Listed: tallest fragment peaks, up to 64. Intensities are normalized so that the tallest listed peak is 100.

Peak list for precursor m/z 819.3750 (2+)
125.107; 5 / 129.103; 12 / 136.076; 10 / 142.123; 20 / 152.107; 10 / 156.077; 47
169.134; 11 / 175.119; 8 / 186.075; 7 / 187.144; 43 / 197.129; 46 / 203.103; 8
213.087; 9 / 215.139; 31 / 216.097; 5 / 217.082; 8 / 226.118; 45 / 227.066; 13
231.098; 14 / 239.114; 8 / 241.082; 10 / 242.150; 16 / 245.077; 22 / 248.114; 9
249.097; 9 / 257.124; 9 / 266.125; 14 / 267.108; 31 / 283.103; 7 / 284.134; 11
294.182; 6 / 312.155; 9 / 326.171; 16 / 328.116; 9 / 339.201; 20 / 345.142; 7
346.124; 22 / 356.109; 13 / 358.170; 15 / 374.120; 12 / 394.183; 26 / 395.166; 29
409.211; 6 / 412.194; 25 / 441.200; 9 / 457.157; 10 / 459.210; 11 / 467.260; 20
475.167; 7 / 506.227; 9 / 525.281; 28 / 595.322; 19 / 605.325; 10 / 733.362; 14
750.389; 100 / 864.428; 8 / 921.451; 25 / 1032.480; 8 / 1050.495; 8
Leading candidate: LTEDEEGNPQLQQH (confident)
Elemental formula: C67H104N20O28
Theoretical neutral mass: 1636.7329 Da
Bond coverage: 10 of 13
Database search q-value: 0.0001
Source protein: Pyruvate dehydrogenase protein X component, mitochondrial (Pdhx, Q8BKZ9)
Location: 451-464
Taxon: Mus musculus
Peptide ends: one end was not made by the enzyme
Annotated peaks:
y1 156.077
a2 187.144
b2-H2O 197.129
int TE-CO 203.103
int TE-H2O 213.087
b2 215.139
int ED-CO 217.082
int PQ 226.118
int ED-H2O 227.066
int TE 231.098
int QL 242.150
int ED 245.077
int QQ 257.124
y2-H2O 266.125
y2-NH3 267.108
y2 284.134
b3-H2O 326.171
int TED-H2O 328.116
int PQL 339.201
int TED 346.124
int EDE-H2O 356.109
int EDE 374.120
y3-H2O 394.183
y3-NH3 395.166
y3 412.194
b4-H2O 441.200
b4 459.210
int PQLQ 467.260
int TEDE 475.167
y4 525.281
int PQLQQ 595.322
y6-NH3 733.362
y6 750.389
y7 864.428
y8 921.451
y9-H2O 1032.480
y9 1050.495

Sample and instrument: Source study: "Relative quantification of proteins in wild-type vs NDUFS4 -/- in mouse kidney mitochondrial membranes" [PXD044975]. The sample is from Mus musculus. Recorded for this sample: material: kidney mitochondrial membranes; genotype: Ndufs4 knockout (-/-); health: Leigh syndrome model; time: age 4-5 weeks. Digestion: trypsin. Spectra were acquired by HCD fragmentation; the instrument was Q Exactive HF.